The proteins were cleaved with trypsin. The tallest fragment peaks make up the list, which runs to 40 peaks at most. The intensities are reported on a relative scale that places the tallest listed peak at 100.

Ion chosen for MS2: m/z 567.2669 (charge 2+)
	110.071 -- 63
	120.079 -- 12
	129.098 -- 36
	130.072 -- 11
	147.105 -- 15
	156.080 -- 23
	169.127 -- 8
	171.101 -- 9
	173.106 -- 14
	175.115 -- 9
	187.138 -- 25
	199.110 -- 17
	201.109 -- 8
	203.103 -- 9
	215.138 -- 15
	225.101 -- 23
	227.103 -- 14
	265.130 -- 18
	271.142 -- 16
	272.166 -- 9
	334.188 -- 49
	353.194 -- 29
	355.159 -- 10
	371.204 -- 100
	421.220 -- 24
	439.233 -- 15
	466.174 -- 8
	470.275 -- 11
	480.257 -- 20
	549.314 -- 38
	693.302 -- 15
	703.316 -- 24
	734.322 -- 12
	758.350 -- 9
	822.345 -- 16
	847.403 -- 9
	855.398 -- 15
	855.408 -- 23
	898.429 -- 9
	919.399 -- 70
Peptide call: LTPEQVM[Oxidation]YH
ID confidence: secure, 99%
Other contenders: none in contention
Mass error: -2.7 ppm
Explained intensity: 28%
Bond coverage: 5 of 8
Measured neutral mass: 1132.519 Da
Cleavage: one end was not made by the enzyme
Order taken from the database: L1-T2, Q5-V6, M7-Y8
Ion assignments: {"919.40": "y7", "110.07": "H immonium", "156.08": "y1", "822.35": "y6", "215.14": "b2", "855.40": "y7-CH4SO", "693.30": "y5", "355.16": "internal PEQ", "758.35": "y6-CH4SO", "466.17": "y3"}